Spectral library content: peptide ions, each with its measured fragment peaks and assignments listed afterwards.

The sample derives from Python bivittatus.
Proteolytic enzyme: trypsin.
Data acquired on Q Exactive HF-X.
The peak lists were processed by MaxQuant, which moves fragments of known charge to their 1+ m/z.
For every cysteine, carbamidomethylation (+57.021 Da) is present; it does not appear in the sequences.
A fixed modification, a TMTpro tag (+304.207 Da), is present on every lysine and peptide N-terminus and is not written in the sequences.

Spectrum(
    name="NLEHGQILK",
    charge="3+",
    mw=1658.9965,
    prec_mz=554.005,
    mzs=np.array([110.072, 111.069, 166.061, 167.093, 169.061, 186.087, 195.088, 197.129, 212.114, 214.155, 221.103, 222.157, 230.170, 232.177, 233.180, 239.114, 248.194, 249.098, 267.109, 295.151, 299.172, 305.136, 305.215, 306.120, 323.147, 323.225, 324.131, 354.227, 388.288, 390.720, 391.263, 414.740, 419.258, 419.732, 436.230, 436.749, 451.320, 469.262, 478.267, 478.769, 483.762, 492.265, 504.347, 532.342, 564.405, 633.389, 643.327, 661.384, 677.488, 752.437, 770.448, 788.522, 798.443, 845.547, 855.464, 862.568, 873.494, 955.534, 983.522, 984.526, 999.629, 1051.593, 1068.614, 1096.610]),
    intensities=np.array([999, 18, 15, 21, 24, 89, 95, 26, 37, 17, 32, 13, 77, 27, 41, 13, 13, 25, 45, 12, 20, 36, 85, 23, 51, 18, 14, 12, 32, 16, 18, 16, 282, 18, 29, 108, 367, 13, 52, 64, 14, 74, 91, 265, 320, 108, 12, 794, 112, 34, 74, 20, 374, 15, 317, 91, 125, 17, 16, 184, 16, 16, 31, 30]),
    annotation=["immonium H", "", "", "int(HG-CO)", "", "int(GQ)", "int(HG)", "", "", "", "", "", "", "", "", "int(EH-CO)", "", "int(EH-H2O)", "int(EH)", "", "int(GQI)", "", "whole tag", "int(EHG-H2O)", "int(HGQ)", "", "int(EHG)", "", "", "b4-H2O(2+)", "a1", "", "b1", "", "int(HGQI)", "", "y1", "", "", "", "", "b6(2+)", "a2", "b2", "y2", "a3", "", "b3", "y3", "", "a4", "y4-NH3", "b4", "y5-NH3", "b5", "y5", "", "a6", "b6", "", "y6", "", "a7", "b7"]
)
Estimated probability: 0.99